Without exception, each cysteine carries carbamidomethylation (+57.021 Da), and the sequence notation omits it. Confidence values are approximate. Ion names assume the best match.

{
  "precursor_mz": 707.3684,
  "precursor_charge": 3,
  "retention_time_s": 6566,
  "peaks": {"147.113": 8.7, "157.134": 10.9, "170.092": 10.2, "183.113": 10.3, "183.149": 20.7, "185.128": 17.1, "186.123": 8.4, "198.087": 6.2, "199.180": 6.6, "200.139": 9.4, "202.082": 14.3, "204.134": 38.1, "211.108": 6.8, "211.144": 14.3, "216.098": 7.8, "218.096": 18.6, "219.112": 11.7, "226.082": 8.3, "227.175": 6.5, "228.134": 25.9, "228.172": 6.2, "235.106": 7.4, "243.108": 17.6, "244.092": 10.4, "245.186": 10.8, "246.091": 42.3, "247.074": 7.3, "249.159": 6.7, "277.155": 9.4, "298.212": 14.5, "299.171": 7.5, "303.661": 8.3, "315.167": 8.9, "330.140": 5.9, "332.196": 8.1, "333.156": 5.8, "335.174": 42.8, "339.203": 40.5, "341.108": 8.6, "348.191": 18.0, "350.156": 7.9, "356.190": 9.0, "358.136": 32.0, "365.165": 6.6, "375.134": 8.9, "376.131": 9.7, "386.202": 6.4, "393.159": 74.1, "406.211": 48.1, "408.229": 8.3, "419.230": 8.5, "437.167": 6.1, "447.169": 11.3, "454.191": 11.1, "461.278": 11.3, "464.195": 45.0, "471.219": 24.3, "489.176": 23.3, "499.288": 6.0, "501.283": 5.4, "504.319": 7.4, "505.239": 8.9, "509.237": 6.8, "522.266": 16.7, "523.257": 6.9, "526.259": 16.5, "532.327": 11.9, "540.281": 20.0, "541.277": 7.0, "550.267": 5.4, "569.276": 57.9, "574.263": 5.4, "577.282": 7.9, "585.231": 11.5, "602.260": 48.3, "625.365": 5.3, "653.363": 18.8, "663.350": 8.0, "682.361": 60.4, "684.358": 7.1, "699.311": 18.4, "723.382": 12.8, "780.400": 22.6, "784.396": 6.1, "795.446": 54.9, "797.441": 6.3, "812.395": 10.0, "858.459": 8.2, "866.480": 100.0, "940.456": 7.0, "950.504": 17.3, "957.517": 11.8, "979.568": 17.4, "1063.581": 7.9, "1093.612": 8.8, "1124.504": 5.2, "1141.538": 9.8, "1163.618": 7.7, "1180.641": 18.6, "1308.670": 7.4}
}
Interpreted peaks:
147.113,y1
204.134,y2
335.174,y3
406.211,y4
569.276,y5
682.361,y6
795.446,y7
866.480,y8
979.568,y9
1093.612,y10
1180.641,y11
228.134,b2
356.190,b3
471.219,b4
602.260,b5
699.311,b6
812.395,b7
940.456,b8
1141.538,b10
186.123,y2-H2O
1163.618,y11-NH3
211.108,b2-NH3
454.191,b4-NH3
585.231,b5-NH3
1124.504,b10-NH3
200.139,a2
574.263,a5
784.396,a7
157.134,internal-IA-CO
183.149,internal-PL-CO
185.128,internal-IA
198.087,internal-QS-H2O
199.180,internal-IL-CO
202.082,internal-SN
211.144,internal-PL
216.098,internal-QS
227.175,internal-IL
235.106,internal-YA
243.108,internal-NQ
244.092,internal-QD
247.074,internal-DM
249.159,internal-LY-CO
277.155,internal-LY
298.212,internal-IAI
299.171,internal-NIA
315.167,internal-SNI
330.140,internal-QSN
339.203,internal-PLQ
348.191,internal-LYA
358.136,internal-NQD
375.134,internal-QDM
386.202,internal-SNIA
461.278,internal-AILY
489.176,internal-NQDM
540.281,internal-PLQSN
653.363,internal-PLQSNI
Assignment: INQDMPLQSNIAILYAMGK
How sure: 99%
Also possible: n/a
Molecular formula: C93H154N24O28S2
Calculated monoisotopic mass: 2119.0806 Da
Error: +1.3 ppm
Intensity explained: 66%
Protein match: Endolytic murein transglycosylase (mltG, A0AAX1K374)
Position in protein: 530-548
Taxon: Streptococcus mutans
Stretches of unproven order: I1-N2

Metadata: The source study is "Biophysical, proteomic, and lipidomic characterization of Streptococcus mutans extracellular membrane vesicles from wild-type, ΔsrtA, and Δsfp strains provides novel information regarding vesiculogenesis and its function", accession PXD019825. The sample comes from Streptococcus mutans serotype C. The protease here was trypsin. MS used: Q Exactive HF.